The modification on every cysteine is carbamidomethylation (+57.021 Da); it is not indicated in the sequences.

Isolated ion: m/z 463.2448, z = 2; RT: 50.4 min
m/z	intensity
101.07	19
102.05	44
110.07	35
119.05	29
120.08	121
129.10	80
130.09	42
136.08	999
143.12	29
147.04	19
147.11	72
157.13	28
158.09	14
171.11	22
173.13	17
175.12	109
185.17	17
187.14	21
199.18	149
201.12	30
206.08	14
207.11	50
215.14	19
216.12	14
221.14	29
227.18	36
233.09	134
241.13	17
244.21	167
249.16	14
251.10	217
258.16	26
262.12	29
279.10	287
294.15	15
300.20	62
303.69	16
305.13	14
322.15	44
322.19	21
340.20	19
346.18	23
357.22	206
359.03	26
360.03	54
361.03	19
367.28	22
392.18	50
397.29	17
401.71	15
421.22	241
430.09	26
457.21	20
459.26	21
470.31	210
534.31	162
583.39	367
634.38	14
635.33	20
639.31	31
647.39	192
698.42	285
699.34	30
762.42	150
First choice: YDLIVM[Oxidation]R
How sure: 0.99
Formula: C41H68N10O12S
Calculated monoisotopic mass: 924.4739 Da
Error: +1.2 ppm
From protein: V-type proton ATPase subunit C (EHI_092600, C4LV20)
What each peak is:
ion	m/z
y1 +R	175.12
y2 +M[Oxidation]	322.15
y3 +V	421.22
y4 +I	534.31
y5 +L	647.39
y6 +D	762.42
b2 +YD	279.10
b3 +L	392.18
y1-NH3	158.09
y2-NH3	305.13
y3-CH4SO	357.22
y4-CH4SO	470.31
y5-CH4SO	583.39
y6-CH4SO	698.42
a2	251.10
int(LI-CO)	199.18
int(LI)	227.18
imm. Y	136.08

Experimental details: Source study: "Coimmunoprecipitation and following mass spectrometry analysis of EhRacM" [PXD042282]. Sampled organism(s): Entamoeba histolytica HM-1:IMSS. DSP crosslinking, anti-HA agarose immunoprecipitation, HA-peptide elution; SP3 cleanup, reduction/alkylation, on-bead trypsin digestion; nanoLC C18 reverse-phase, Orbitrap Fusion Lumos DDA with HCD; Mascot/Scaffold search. Experimental condition: strain: HM-1:IMSS; material: trophozoites; genotype: empty vector (pEhEx-HA mock); treatment: DSP crosslinking; medium: BIS medium; extract: anti-HA co-immunoprecipitation eluate. Peptides were produced with trypsin as the protease. For these measurements the instrument was Orbitrap Fusion Lumos.